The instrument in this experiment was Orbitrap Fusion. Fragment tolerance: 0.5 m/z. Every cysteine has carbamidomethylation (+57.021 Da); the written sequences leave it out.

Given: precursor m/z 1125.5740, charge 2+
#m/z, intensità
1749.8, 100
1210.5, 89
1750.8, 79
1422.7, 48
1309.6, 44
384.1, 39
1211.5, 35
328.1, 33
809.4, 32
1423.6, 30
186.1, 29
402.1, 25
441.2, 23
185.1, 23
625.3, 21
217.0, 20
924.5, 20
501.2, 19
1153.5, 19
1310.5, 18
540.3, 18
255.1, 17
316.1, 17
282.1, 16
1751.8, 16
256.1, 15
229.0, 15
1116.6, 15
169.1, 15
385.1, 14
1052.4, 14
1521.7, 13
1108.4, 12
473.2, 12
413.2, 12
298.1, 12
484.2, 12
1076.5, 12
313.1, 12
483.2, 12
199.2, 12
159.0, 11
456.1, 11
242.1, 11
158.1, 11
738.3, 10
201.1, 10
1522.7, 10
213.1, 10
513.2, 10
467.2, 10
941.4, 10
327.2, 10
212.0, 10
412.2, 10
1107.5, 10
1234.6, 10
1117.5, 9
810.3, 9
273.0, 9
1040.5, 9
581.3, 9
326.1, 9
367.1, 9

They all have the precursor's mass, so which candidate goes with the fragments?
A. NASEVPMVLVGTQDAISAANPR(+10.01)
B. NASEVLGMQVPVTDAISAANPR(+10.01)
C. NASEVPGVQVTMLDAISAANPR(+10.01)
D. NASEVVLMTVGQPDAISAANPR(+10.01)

Candidate A. Tally of matched b and y ions: 20 for A, 12 for B, 12 for C and 12 for D.

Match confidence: 99%
Peak identities:
* 185.1 = y1
* 282.1 = y2
* 467.2 = y4
* 625.3 = y6
* 738.3 = y7
* 809.4 = y8
* 924.5 = y9
* 1052.4 = y10
* 1153.5 = y11
* 1210.5 = y12
* 1309.6 = y13
* 1422.7 = y14
* 1521.7 = y15
* 1749.8 = y17
* 186.1 = b2
* 273.0 = b3
* 402.1 = b4
* 501.2 = b5
* 941.4 = b9
* 1040.5 = b10
* 169.1 = b2-NH3
* 255.1 = b3-H2O
* 384.1 = b4-H2O
* 483.2 = b5-H2O
* 484.2 = b5-NH3
* 581.3 = b6-NH3
* 158.1 = a2
* 473.2 = a5
* 1116.6 = precursor-H2O++
* 1211.5 = y12 isotope
* 1310.5 = y13 isotope
* 1423.6 = y14 isotope
* 1522.7 = y15 isotope
* 1750.8 = y17 isotope